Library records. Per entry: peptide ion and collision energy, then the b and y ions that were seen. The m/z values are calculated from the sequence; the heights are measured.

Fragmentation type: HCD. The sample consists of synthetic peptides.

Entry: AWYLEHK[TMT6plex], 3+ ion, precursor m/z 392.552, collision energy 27
(257.171,29) y2 2+,(258.124,17) b2
(321.692,19) y3 2+,(376.276,37) y1
(378.234,26) y4 2+,(459.766,100) y5 2+
(513.335,26) y2,(552.806,17) y6 2+
(642.377,24) y3,(755.461,5) y4

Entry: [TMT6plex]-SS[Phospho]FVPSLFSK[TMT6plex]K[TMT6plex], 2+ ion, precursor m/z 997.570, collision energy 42
(317.202,97) b1,(376.276,85) y1
(484.201,19) b2,(540.863,5) y5 2+
(584.379,4) y6 2+,(631.269,5) b3
(632.905,56) y7 2+,(682.439,5) y8 2+
(730.337,19) b4,(733.534,45) y2
(820.566,63) y3,(967.634,43) y4
(1167.750,15) y6,(1264.803,100) y7
(1363.871,8) y8

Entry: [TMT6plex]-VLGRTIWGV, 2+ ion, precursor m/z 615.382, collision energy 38
(118.086,9) y1,(175.108,28) y2
(328.226,49) b4 2+,(329.239,90) b1
(361.187,43) y3,(378.750,38) b5 2+
(435.292,32) b6 2+,(442.323,33) b2
(499.344,14) b3,(528.332,42) b7 2+
(556.843,49) b8 2+,(655.445,4) b4
(731.420,5) y6,(756.493,4) b5
(788.441,34) y7,(869.577,11) b6
(901.525,100) y8,(1112.678,3) b8

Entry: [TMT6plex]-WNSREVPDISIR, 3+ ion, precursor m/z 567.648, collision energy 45
(175.119,100) y1,(288.203,11) y2
(350.703,3) y6 2+,(375.235,12) y3
(387.216,18) b4 2+,(416.250,20) b1
(451.738,18) b5 2+,(488.319,90) y4
(501.272,12) b6 2+,(530.292,29) b2
(549.798,2) b7 2+,(586.325,7) y10 2+
(603.346,18) y5,(607.312,79) b8 2+
(617.324,19) b3,(700.399,42) y6
(773.426,6) b4,(928.510,9) y8
(1001.537,3) b6,(1213.616,5) b8

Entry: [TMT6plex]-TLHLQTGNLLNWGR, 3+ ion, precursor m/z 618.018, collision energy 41
(175.119,12) y1,(232.140,6) y2
(291.184,46) b3 2+,(331.218,30) b1
(347.726,8) b4 2+,(411.755,11) b5 2+
(418.220,8) y3,(444.302,100) b2
(490.790,3) b7 2+,(532.263,15) y4
(547.811,7) b8 2+,(581.361,73) b3
(604.353,2) b9 2+,(645.347,17) y5
(694.445,14) b4,(758.431,8) y6
(822.503,2) b5,(872.474,6) y7
(929.495,18) y8,(1030.543,21) y9
(1158.601,8) y10,(1271.686,2) y11

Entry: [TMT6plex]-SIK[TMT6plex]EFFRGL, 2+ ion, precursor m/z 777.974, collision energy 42
(132.102,4) y1,(189.123,3) y2
(317.202,100) b1,(345.224,24) y3
(430.286,43) b2,(458.797,50) b4 2+
(492.293,23) y4,(532.331,39) b5 2+
(563.335,7) y7 2+,(605.865,21) b6 2+
(619.877,10) y8 2+,(639.361,70) y5
(683.916,25) b7 2+,(712.427,14) b8 2+
(768.404,16) y6,(787.544,20) b3
(916.587,22) b4,(1063.655,7) b5
(1125.662,15) y7,(1238.746,10) y8

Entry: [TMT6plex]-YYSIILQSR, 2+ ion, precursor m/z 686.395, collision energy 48
(175.119,72) y1,(262.151,21) y2
(365.235,68) y6 2+,(390.210,13) y3
(393.234,63) b1,(503.294,13) y4
(556.297,44) b2,(616.378,7) y5
(643.329,100) b3,(756.413,40) b4
(816.494,7) y7,(869.497,10) b5
(979.557,5) y8

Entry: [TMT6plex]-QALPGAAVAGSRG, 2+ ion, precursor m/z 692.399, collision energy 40
(232.140,3) y2,(319.172,3) y3
(376.194,5) y4,(429.266,100) b2
(447.231,7) y5,(542.350,36) b3
(546.299,4) y6,(617.337,4) y7
(639.403,1) b4,(654.883,1) b12 2+
(688.374,3) y8,(696.424,11) b5
(745.395,6) y9,(767.461,12) b6
(838.498,19) b7,(842.448,53) y10
(937.567,4) b8,(955.532,9) y11
(1008.604,2) b9

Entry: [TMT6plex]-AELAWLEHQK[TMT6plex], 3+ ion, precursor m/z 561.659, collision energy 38
(301.207,5) b1,(321.200,41) y3 2+
(376.276,50) y1,(385.722,4) y4 2+
(430.250,17) b2,(442.264,4) y5 2+
(504.334,70) y2,(535.303,2) y6 2+
(543.334,30) b3,(570.822,1) y7 2+
(590.322,6) b8 2+,(614.371,100) b4
(641.393,35) y3,(654.351,4) b9 2+
(770.436,20) y4,(800.450,46) b5
(883.520,7) y5,(913.534,17) b6
(1042.577,19) b7,(1069.599,2) y6